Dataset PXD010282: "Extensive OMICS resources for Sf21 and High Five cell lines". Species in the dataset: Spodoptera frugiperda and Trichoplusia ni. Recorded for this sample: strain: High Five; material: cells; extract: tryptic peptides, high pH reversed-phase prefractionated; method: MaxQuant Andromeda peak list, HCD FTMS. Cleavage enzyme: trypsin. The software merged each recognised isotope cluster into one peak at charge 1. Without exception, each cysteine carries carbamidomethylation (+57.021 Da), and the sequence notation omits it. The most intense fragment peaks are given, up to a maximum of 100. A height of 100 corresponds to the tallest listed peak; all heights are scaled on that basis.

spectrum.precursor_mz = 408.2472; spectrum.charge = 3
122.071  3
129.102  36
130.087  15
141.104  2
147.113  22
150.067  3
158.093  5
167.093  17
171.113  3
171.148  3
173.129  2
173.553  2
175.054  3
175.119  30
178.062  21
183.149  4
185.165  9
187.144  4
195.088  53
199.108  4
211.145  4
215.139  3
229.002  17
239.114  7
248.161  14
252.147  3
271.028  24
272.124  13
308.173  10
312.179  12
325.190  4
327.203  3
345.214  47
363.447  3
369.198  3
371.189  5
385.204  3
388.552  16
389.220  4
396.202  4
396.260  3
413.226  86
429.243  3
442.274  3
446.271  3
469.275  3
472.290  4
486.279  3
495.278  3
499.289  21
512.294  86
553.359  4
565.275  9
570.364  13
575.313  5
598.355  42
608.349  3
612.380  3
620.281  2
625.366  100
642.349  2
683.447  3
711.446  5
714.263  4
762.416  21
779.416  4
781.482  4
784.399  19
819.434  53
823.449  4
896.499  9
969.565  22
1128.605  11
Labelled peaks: 175.12: y1+ | 312.18: y2+ | 413.23: y3+ | 512.29: y4+ | 781.48: y7+ | 896.50: y8+ | 442.27: b4+ | 499.29: b5+ | 598.36: b6+ | 711.45: b7+ | 158.09: y1-NH3+ | 396.20: y3-NH3+ | 608.35: y5-NH3+ | 211.15: b2-NH3+ | 570.36: a6+ | 683.45: a7+ | 239.11: TH internal | 272.12: VDG internal
What it could be:
- KVVDGVLVTHR | 0.99
Modified residues: none; Theoretical neutral mass: 1221.7194 Da; Precursor mass error: +0.3 ppm; Share of listed intensity explained: 35%; Backbone bonds with an ion: 8 of 10; Measured neutral mass: 1221.720 Da